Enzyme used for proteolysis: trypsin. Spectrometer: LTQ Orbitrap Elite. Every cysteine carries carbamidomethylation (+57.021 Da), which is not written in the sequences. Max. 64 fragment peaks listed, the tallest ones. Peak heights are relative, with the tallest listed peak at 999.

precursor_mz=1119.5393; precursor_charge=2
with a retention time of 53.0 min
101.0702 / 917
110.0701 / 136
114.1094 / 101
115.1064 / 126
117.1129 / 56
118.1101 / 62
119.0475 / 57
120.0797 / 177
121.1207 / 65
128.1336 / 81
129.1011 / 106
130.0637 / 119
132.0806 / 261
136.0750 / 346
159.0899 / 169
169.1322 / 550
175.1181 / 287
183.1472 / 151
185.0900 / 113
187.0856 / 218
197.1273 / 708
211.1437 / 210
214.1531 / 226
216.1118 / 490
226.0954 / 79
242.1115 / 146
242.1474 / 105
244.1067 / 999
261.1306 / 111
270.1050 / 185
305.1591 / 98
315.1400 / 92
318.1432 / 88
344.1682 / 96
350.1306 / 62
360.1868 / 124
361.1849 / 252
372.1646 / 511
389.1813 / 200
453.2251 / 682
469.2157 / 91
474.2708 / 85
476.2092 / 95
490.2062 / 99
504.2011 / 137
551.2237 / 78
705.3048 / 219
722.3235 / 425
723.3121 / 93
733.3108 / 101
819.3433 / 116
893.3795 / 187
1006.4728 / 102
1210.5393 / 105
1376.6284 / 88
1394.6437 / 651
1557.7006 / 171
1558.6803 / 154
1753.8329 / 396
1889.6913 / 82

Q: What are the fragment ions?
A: 175.1181 y1 +R | 453.2251 y3 +MF | 722.3235 y6 +PGD | 1006.4728 y9 +IGN | 1394.6437 y13 | 1557.7006 y14 +Y | 1753.8329 y16 +PV | 244.1067 b2 +GW | 372.1646 b3 +Q | 305.1591 y2-NH3 | 551.2237 y4-NH3 | 705.3048 y6-NH3 | 819.3433 y7-NH3 | 1376.6284 y13-H2O | 226.0954 b2-H2O | 216.1118 a2 | 344.1682 a3 | 169.1322 PV-CO internal | 183.1472 LP-CO internal | 185.0900 PS internal | 197.1273 PV internal | 211.1437 LP internal | 214.1531 QL-CO internal | 242.1115 PSG internal | 242.1474 QL internal | 270.1050 PGD internal | 360.1868 PVY internal | 389.1813 PSGF internal | 101.0702 immonium Q | 120.0797 immonium F | 136.0750 immonium Y | 159.0899 immonium W

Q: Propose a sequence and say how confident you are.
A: GWQLPVYPSGFIGNPGDMFR (0.99)

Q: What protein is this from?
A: Basement membrane-specific heparan sulfate proteoglycan core protein (CLF_102536, G7YN43, Clonorchis sinensis), residues 3444 to 3463 (other genes whose proteins hold it: 1).

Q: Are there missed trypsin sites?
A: None were missed.

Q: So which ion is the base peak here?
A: The peak at m/z 244.1067 comes from b2, that is, the first 2 residues (GW), charge 1+.